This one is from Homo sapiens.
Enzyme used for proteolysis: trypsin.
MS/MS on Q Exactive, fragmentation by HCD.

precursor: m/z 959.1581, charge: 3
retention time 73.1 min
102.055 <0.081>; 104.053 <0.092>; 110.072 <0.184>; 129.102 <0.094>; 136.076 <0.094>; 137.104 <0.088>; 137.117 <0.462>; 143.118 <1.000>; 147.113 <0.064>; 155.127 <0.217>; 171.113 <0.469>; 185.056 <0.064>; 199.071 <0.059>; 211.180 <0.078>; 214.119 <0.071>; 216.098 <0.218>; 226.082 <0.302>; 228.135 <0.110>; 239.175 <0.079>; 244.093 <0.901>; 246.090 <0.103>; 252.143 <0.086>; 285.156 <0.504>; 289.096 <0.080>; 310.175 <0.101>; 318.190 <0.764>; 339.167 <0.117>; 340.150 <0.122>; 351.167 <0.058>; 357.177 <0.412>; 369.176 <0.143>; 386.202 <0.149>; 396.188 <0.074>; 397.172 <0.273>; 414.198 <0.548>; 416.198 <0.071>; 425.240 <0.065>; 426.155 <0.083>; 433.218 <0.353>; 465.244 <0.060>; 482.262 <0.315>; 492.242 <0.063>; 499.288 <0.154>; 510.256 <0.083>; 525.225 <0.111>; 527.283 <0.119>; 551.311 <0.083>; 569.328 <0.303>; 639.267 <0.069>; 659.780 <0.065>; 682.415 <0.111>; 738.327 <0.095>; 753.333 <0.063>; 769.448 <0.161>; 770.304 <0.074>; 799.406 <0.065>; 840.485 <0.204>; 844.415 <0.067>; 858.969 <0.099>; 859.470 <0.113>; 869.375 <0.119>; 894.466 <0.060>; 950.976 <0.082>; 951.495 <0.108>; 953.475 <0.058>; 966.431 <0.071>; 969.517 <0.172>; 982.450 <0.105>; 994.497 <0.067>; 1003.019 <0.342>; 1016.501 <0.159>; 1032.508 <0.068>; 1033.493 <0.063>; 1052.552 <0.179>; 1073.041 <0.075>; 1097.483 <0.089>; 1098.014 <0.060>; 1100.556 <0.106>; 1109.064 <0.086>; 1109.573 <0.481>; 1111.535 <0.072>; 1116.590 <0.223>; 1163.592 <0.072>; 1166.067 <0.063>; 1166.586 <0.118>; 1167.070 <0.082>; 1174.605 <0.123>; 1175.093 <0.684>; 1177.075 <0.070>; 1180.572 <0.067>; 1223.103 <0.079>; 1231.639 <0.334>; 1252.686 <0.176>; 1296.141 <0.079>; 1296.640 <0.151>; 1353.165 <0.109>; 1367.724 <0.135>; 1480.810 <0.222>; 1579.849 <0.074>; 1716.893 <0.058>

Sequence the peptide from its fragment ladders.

Neutral precursor mass: 2874.452 Da, from m/z 959.1581 at charge 3+.

y ladder from the C-terminus, baseline water + proton = 19.018:
y1 155.127: +136.109 = K(+8.01)
y2 318.190: +163.063 = Y
y3 433.218: +115.028 = D
y4 569.328: +136.110 = K(+8.01)
y5 682.415: +113.087 = L/I
y6 769.448: +87.033 = S
y7 840.485: +71.037 = A
y8 969.517: +129.032 = E
y9 1116.590: +147.073 = F
y10 1252.686: +136.096 = K(+8.01)
y11 1367.724: +115.038 = D
y12 1480.810: +113.086 = L/I
Subtracting the last y ion from MH+: 1394.65 = a gap, not read here

We read the b series from the N-terminus, starting from a proton (1.007):
b2 171.113: +170.106 = a gap, perhaps A + V, or G + L/I
b3 285.156: +114.043 = N
b4 414.198: +129.042 = E
b5 527.283: +113.085 = L/I

Given the precursor mass, the b ion at 527.283 and the y ion at 1480.810 break bonds that are 868.37 apart: a gap, not read here

Partial sequence: [170.106]NEL[868.37]LDK(+8)FEASLK(+8)DYK(+8). L = Leu or Ile.

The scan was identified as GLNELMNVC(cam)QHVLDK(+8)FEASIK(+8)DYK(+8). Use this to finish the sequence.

The gap of 170.106 is GL, calculated 170.106.
The gap of 868.37 is MNVC(cam)QHV, calculated 868.368.
Its calculated mass is 2874.447 Da, and the precursor gives 2874.452.

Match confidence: high
Interpreted peaks: 102.055 = immonium E, 104.053 = immonium M, 110.072 = immonium H, 136.076 = immonium Y, 137.117 = y1-H2O, 143.118 = a2, 155.127 = y1, 171.113 = b2, 214.119 = internal NV, 216.098 = internal NE-CO, 226.082 = internal NE-H2O, 228.135 = internal LN, 244.093 = internal NE, 246.090 = internal MN, 252.143 = internal DK(+8), 285.156 = b3, 289.096 = internal C(cam)Q, 318.190 = y2, 339.167 = internal LNE-H2O, 357.177 = internal LNE, 386.202 = a4, 396.188 = b4-H2O, 397.172 = b4-NH3, 414.198 = b4, 426.155 = internal C(cam)QH, 433.218 = y3, 465.244 = internal HVLD, 499.288 = a5, 510.256 = b5-NH3, 525.225 = internal VC(cam)QH, 527.283 = b5, 551.311 = y4-H2O, 569.328 = y4, 682.415 = y5, 769.448 = y6, 840.485 = y7, 858.969 = y14++, 859.470 = y14++ isotope, 953.475 = parent-NH3+++, 969.517 = y8, 994.497 = y16-NH3++, 1003.019 = y16++, 1052.552 = y17++, 1100.556 = y18-H2O++, 1109.573 = y18++, 1116.590 = y9, 1166.586 = y19-NH3++, 1175.093 = y19++, 1231.639 = y20++, 1252.686 = y10, 1296.141 = y21++, 1296.640 = y21++ isotope, 1353.165 = y22++, 1367.724 = y11, 1480.810 = y12